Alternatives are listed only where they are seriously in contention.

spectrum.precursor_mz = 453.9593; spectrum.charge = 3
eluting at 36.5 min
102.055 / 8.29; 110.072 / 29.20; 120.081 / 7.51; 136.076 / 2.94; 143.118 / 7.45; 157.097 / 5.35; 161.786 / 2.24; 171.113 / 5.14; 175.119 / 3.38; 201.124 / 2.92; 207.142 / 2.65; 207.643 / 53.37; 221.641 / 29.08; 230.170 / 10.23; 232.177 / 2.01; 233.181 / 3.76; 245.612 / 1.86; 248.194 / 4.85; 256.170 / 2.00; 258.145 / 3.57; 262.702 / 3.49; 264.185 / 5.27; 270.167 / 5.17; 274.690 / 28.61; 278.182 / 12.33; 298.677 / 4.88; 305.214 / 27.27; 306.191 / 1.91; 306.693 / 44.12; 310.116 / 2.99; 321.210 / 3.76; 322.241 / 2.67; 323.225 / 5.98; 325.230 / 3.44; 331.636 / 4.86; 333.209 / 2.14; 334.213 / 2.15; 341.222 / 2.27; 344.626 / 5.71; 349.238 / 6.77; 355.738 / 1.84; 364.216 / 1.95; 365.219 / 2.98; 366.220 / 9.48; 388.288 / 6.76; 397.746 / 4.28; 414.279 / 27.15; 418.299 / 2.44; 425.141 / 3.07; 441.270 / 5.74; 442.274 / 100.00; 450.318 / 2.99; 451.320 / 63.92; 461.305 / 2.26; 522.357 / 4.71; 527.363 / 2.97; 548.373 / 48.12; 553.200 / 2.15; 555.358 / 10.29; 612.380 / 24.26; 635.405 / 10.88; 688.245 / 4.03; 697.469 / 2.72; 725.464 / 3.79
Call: [TMTpro]-HLGLSPK[TMTpro], 95%
Chemical formula: C50[13C]14H108N12[15N]4O15; Calculated monoisotopic mass: 1358.8531 Da; Mass error: +2.2 ppm; Explained intensity: 69%; Cleavages seen: 6 of 6; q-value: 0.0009; From protein: Aspartyl aminopeptidase (DNPEP, Q9ULA0); Protein positions: 237-243; Taxon: Homo sapiens; Measured neutral mass: 1358.856 Da; Order taken from the database: none
Identified fragments: 442.274 [b1], 451.320 [y1], 548.373 [y2], 306.693 [b3^2], 110.072 [H immonium], 221.641 [b1^2], 274.690 [y2^2], 305.214 [tag ion], 414.279 [a1], 612.380 [b3], 278.182 [b2^2], 635.405 [y3], 555.358 [b2], 143.118 [internal LG-28], 171.113 [internal LG], 397.746 [b5-18^2], 725.464 [b4], 258.145 [internal GLS], 527.363 [a2], 201.124 [internal LS], 697.469 [a4]

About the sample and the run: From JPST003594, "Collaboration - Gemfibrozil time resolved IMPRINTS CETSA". Sample origin: Homo sapiens. Conditions of this sample: strain: PC3; fraction: 17. The protease here was trypsin. Mass spectrometer Q Exactive, fragmentation HCD.